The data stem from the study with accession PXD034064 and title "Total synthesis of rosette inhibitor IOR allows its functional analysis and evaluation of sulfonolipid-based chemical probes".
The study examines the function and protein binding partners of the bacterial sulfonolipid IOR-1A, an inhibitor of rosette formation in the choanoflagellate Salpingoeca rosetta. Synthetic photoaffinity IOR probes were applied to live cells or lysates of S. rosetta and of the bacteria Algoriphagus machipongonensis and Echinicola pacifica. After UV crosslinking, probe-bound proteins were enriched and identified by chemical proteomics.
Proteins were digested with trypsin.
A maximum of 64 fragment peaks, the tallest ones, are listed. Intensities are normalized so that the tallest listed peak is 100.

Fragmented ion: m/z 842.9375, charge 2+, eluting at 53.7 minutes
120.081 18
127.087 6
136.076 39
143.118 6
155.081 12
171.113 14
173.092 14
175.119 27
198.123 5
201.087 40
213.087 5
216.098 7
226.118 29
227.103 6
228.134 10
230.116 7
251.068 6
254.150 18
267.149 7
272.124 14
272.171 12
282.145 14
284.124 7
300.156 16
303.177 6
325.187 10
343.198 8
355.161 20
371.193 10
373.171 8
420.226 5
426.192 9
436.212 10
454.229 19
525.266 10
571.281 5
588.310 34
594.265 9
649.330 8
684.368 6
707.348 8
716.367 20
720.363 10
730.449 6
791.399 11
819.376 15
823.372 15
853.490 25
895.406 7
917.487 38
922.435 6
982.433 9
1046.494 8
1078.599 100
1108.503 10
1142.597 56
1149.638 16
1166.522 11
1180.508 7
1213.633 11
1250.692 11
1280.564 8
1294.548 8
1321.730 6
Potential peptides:
1) EAVATAPQPLLTGM(ox)NR, 0.99
Backbone bonds with an ion: 9 of 15
Protein match: ABC transporter ABCE1 (PTSG_08465, F2UJS2)
Order not fixed by the main ion series: E1-A2, P7-Q8, P9-L10, T12-N15
Fragment assignments:
- 173.092: a2
- 175.119: y1
- 201.087: b2
- 282.145: b3-H2O
- 300.156: b3
- 343.198: a4
- 371.193: b4
- 454.229: b5-H2O
- 525.266: b6-H2O
- 594.265: y5
- 649.330: y12-NH3(2+)
- 707.348: y6
- 853.490: y8-CH4SO
- 917.487: y8
- 1078.599: y10-CH4SO
- 1142.597: y10
- 1149.638: y11-CH4SO
- 1213.633: y11
- 1250.692: y12-CH4SO
- 1321.730: y13-CH4SO